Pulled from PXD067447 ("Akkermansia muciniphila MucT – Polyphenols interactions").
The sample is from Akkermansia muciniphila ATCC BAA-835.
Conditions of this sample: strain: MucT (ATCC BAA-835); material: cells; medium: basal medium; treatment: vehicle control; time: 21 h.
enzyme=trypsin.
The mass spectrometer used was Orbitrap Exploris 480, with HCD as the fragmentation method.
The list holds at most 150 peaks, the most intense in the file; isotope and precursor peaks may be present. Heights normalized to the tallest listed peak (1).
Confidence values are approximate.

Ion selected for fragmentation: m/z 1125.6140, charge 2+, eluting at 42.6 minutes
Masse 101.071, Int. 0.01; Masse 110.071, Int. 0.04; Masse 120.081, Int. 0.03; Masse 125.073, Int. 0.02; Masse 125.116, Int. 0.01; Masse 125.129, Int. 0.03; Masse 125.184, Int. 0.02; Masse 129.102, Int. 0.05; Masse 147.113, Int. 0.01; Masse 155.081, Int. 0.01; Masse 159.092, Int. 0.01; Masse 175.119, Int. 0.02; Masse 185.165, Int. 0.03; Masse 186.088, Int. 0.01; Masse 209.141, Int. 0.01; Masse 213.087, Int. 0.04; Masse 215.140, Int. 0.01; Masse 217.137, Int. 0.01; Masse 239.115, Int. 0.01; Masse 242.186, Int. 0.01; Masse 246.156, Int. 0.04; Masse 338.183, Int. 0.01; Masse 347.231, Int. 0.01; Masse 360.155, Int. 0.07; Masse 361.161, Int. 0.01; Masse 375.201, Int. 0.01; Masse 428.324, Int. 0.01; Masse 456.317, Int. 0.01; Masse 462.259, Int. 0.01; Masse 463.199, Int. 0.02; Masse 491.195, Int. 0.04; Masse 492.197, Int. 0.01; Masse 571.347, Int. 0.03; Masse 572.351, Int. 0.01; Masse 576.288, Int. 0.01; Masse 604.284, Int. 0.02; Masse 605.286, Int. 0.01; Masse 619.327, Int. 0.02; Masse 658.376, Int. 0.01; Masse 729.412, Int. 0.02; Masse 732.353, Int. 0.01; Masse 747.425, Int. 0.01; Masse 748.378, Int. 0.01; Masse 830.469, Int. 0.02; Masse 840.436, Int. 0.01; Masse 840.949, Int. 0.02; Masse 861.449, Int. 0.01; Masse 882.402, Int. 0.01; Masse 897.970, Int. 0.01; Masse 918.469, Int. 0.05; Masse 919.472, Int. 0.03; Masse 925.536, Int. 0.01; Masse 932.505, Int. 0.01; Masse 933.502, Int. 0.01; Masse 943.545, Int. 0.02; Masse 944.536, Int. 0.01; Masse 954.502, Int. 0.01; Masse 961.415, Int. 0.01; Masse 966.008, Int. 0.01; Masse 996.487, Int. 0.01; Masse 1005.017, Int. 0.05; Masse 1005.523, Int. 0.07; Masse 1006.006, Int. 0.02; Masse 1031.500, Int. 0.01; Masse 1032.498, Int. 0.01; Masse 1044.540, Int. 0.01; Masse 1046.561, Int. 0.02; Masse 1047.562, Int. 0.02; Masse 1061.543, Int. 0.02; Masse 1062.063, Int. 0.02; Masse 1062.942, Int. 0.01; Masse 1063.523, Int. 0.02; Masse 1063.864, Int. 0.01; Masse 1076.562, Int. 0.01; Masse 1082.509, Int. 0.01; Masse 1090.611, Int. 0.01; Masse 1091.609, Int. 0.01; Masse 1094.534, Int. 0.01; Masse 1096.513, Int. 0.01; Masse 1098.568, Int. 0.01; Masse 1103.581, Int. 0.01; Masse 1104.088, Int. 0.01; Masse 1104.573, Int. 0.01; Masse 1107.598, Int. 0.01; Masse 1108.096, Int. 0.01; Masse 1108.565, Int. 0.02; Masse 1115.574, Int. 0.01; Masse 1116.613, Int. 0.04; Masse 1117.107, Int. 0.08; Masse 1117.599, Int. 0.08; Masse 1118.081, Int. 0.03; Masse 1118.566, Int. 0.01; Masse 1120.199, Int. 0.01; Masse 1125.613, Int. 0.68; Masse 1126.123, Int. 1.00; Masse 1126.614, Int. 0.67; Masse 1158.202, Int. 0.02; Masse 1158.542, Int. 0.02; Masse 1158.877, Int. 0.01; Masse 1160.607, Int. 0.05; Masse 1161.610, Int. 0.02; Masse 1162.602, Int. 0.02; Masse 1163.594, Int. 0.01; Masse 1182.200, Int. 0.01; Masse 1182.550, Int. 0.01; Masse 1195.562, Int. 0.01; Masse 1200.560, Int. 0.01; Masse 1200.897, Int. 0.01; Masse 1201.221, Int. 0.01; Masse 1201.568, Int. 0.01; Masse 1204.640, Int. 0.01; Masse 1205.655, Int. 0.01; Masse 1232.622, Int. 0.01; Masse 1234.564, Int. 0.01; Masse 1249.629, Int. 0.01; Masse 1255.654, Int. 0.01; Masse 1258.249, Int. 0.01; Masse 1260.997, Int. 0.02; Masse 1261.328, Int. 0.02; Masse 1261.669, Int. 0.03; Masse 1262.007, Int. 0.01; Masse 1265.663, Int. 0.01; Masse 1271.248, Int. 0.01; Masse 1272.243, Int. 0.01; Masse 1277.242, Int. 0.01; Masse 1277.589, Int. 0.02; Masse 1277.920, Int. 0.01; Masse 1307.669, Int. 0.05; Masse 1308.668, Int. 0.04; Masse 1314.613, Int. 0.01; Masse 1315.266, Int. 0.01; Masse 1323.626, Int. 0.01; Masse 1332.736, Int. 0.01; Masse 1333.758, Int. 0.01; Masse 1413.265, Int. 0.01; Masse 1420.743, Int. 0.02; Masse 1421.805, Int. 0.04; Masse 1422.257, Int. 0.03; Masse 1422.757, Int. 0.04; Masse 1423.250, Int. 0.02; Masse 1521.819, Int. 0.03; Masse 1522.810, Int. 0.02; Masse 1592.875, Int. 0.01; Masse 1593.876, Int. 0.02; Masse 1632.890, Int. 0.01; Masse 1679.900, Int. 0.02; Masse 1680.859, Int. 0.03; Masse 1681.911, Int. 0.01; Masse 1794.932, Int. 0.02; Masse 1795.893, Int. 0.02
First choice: KITIDSATLFNKGLEMIEAR, probability 99%
Mods: none | Molecular formula: C99H168N26O31S | Theoretical neutral mass: 2249.2090 Da | Precursor error: +2.0 ppm | Protein: 1-deoxy-D-xylulose 5-phosphate reductoisomerase (dxr, B2UMJ9) | Residues: 207-226 | Species: Akkermansia muciniphila | Residues whose order the peaks leave open: M16-I17
Fragment annotation: {"120.081": "immonium F", "175.119": "y1", "242.186": "b2", "246.156": "y2", "375.201": "y3", "428.324": "a4", "456.317": "b4", "571.347": "b5", "572.351": "b5 isotope", "619.327": "y5", "658.376": "b6", "729.412": "b7", "748.378": "y6", "830.469": "b8", "840.436": "y15(2+)", "861.449": "y7", "897.970": "y16(2+)", "918.469": "y8", "919.472": "y8 isotope", "925.536": "b9-H2O", "943.545": "b9", "954.502": "y17(2+)", "1005.017": "y18(2+)", "1005.523": "y18(2+) isotope", "1046.561": "y9", "1047.562": "y9 isotope", "1061.543": "y19(2+)", "1090.611": "b10", "1091.609": "b10 isotope", "1116.613": "precursor-H2O(2+)", "1117.107": "precursor-NH3(2+)", "1117.599": "precursor-NH3(2+) isotope", "1125.613": "precursor(2+)", "1126.123": "precursor(2+) isotope", "1126.614": "precursor(2+) 2nd isotope", "1160.607": "y10", "1161.610": "y10 isotope", "1204.640": "b11", "1307.669": "y11", "1308.668": "y11 isotope", "1332.736": "b12", "1420.743": "y12", "1521.819": "y13", "1522.810": "y13 isotope", "1592.875": "y14", "1593.876": "y14 isotope", "1679.900": "y15", "1794.932": "y16"}